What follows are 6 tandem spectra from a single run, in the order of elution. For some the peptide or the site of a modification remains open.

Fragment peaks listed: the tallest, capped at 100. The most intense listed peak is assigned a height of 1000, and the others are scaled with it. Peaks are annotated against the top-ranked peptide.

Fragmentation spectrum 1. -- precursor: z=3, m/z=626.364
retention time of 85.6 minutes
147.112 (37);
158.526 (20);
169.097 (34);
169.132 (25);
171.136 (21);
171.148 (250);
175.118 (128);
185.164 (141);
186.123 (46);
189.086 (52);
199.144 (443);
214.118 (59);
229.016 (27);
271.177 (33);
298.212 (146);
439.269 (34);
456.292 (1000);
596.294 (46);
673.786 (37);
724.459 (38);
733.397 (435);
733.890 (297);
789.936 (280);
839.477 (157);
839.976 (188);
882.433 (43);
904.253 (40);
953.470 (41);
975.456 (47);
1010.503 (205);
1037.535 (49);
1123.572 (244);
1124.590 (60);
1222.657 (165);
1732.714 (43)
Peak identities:
175.118,y(1) +R
456.292,y(4) +PAL
733.397,y(14)^2
789.936,y(15)^2 +I
839.477,y(16)^2 +V
199.144,b(2) +VV
298.212,b(3) +V
271.177,y(2)-NH3
439.269,y(4)-NH3
171.148,a(2)
169.097,int PA
839.976,y(16)^2 iso1
Putative IDs:
1. VVVIGATNRPNAIDPALR picked at isotope +1	very likely, 85%
2. something unlisted	long shot, 15%
Explained intensity: 64%

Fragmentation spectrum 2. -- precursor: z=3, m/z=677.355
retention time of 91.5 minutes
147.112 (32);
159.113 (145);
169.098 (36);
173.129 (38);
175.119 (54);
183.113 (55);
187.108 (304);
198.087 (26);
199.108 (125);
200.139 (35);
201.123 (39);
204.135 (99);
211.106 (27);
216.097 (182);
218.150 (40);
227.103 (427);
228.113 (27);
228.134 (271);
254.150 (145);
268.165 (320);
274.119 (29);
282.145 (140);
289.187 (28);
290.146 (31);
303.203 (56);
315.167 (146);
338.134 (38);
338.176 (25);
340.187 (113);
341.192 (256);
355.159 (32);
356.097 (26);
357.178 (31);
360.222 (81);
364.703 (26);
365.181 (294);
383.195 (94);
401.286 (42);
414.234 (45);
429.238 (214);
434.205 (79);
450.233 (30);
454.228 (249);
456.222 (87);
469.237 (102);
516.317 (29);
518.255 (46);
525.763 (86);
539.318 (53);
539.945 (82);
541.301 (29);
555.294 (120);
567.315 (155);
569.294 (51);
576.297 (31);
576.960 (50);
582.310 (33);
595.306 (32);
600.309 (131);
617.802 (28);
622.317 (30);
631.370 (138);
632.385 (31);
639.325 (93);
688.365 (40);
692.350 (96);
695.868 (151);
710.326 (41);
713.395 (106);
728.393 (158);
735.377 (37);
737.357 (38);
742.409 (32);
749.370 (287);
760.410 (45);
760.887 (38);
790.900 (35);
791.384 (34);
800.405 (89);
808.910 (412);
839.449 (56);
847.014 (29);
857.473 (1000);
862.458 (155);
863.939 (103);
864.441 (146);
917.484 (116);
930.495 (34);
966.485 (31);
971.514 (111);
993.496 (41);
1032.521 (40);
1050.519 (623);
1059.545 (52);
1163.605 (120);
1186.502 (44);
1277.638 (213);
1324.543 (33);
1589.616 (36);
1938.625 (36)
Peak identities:
147.112,y(1) +K
204.135,y(2) +G
341.192,y(3) +H
456.222,y(4) +D
555.294,y(5) +V
692.350,y(6) +H
749.370,y(7) +G
862.458,y(8) +I
282.145,b(5)^2
187.108,y(2)-NH3
Putative IDs:
1. AEKPHMNLVFIGHVDHGK picked at isotope +1	very likely, 90%
Explained intensity: 15%

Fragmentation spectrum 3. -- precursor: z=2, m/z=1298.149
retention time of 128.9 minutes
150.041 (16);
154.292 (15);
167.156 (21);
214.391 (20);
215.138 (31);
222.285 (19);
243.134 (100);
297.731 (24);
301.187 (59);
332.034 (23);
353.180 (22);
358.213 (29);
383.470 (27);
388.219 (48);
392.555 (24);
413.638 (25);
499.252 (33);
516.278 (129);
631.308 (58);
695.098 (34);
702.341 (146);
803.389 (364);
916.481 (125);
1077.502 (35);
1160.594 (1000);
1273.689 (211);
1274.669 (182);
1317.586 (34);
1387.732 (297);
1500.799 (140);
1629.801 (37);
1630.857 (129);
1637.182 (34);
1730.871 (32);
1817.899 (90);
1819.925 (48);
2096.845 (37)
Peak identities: none
Putative IDs: unidentified

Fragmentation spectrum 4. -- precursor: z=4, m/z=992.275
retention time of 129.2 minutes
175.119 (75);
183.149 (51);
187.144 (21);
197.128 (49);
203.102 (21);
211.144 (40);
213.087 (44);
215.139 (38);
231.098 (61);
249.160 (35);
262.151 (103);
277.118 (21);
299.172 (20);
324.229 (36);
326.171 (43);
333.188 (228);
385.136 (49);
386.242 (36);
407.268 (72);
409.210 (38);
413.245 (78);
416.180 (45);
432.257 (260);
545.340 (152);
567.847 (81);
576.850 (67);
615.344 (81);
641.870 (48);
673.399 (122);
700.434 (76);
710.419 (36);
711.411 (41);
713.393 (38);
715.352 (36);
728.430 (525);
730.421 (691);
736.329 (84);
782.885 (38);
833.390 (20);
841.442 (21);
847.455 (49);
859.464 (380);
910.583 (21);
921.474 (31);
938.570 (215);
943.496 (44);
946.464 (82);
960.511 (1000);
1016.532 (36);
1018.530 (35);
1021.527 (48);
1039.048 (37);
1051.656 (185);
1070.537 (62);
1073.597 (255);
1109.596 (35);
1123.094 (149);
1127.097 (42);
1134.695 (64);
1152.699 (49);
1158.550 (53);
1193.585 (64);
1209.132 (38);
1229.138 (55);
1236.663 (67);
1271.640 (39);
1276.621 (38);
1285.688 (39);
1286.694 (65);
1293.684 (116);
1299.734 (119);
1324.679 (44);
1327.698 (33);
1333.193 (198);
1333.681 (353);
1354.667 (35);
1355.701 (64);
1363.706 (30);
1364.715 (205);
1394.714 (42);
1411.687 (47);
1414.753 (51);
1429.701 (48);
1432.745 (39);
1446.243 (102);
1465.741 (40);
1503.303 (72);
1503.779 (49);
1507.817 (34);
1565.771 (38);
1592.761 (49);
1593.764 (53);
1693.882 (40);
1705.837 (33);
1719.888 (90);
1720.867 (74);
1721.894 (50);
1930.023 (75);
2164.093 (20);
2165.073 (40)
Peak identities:
175.119,y(1) +R
262.151,y(2) +S
333.188,y(3) +A
432.257,y(4) +V
545.340,y(5) +I
673.399,y(6) +Q
730.421,y(7) +G
859.464,y(8) +E
960.511,y(9) +T
1073.597,y(10) +I
1236.663,y(11) +Y
1293.684,y(12) +G
1394.714,y(13) +T
1507.817,y(14) +L
1719.888,y(16) +PD
1930.023,y(18) +PI
1333.193,y(25)^2
386.242,b(4)
615.344,b(6) +TQ
728.430,b(7) +I
413.245,b(8)^2 +P
938.570,b(9) +I
1051.656,b(10) +L
1152.699,b(11) +T
576.850,b(11)^2
1299.734,b(12) +M(ox)
1123.094,b(21)^2
1229.138,b(23)^2 +PD
1285.688,b(24)^2 +L
1364.715,b(26)^2 +TG
1446.243,b(27)^2 +Y
713.393,y(7)-NH3
841.442,y(8)-H2O
943.496,y(9)-NH3
1324.679,y(25)-NH3^2
299.172,b(6)-H2O^2
710.419,b(7)-H2O
711.411,b(7)-NH3
1134.695,b(11)-H2O
567.847,b(11)-H2O^2
1327.698,b(25)-NH3^2
1355.701,b(26)-H2O^2
700.434,a(7)
183.149,int IP-CO
187.144,int IT-CO
197.128,int IT-H2O
203.102,int TE-CO
211.144,int IP
213.087,int PD
215.139,int IT
231.098,int TE
324.229,int IPI
326.171,int IPD
385.136,int PGDD
416.180,int TEGQ
Putative IDs:
1. KGSITQIPILTM(ox)PGDDITHPIPDLTGYITEGQIVASR picked at isotope +2	near certain, 99%
Explained intensity: 75%

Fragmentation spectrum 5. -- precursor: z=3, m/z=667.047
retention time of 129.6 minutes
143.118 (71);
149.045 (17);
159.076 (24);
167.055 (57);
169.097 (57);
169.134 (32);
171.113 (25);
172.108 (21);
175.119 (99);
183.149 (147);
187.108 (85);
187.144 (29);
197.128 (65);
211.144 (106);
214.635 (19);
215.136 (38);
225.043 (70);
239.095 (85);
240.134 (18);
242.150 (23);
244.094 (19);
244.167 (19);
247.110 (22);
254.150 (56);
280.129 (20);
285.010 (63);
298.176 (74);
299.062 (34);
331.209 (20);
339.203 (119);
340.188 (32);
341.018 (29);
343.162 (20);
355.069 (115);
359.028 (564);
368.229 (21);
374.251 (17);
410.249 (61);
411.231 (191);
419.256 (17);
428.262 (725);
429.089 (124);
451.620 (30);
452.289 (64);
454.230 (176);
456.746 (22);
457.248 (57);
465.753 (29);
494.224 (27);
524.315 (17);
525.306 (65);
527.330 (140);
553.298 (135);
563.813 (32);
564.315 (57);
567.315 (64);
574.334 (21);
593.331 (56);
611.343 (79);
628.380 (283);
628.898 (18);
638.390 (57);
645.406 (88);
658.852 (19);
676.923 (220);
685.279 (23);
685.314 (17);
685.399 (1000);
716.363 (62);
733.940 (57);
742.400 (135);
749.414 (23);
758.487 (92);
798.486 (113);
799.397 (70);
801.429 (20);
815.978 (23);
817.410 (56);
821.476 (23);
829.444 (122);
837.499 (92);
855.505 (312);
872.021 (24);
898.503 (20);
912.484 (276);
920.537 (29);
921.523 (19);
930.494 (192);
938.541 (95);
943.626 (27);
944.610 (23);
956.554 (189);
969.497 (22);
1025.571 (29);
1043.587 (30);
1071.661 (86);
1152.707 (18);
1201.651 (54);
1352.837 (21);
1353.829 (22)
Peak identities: none
Putative IDs: unidentified

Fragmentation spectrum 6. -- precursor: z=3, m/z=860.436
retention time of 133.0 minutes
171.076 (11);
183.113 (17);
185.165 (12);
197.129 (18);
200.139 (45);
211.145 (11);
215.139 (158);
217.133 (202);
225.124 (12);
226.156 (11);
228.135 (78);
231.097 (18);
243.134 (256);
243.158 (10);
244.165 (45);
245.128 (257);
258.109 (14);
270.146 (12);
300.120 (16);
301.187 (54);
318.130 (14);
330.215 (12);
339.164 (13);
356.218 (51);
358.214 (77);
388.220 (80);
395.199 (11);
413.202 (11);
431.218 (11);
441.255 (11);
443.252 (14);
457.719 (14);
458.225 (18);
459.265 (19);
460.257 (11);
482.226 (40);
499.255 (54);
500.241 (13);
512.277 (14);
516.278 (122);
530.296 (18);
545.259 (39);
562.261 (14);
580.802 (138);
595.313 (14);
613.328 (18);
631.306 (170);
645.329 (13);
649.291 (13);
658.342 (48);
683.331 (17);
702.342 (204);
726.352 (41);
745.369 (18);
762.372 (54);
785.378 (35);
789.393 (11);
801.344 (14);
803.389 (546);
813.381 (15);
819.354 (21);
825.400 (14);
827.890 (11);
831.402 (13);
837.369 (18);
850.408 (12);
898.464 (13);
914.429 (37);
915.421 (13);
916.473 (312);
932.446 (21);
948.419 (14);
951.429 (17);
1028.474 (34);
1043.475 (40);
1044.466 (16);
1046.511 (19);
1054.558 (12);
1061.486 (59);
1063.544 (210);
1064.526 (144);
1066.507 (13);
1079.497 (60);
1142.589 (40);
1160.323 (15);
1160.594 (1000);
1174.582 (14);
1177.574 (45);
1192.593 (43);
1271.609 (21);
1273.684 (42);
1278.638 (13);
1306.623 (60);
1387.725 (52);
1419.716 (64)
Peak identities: none
Putative IDs: unknown

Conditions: The study asks what drives the large variation in nucleoid-associated protein (NAP) abundance across archaea, combining phylogenomics with quantitative proteomics. This deposit holds whole-cell extract proteomes of Methanomassiliicoccus luminyensis, used to measure relative NAP investment as a fraction of total protein. Recorded for this sample: organism: Methanomassiliicoccus luminyensis; strain: DSM 25720; material: cells; extract: whole cell extract; time: 10 days growth. Proteolysis was carried out with trypsin. Peptides were fragmented with HCD and the spectra were recorded on Q Exactive.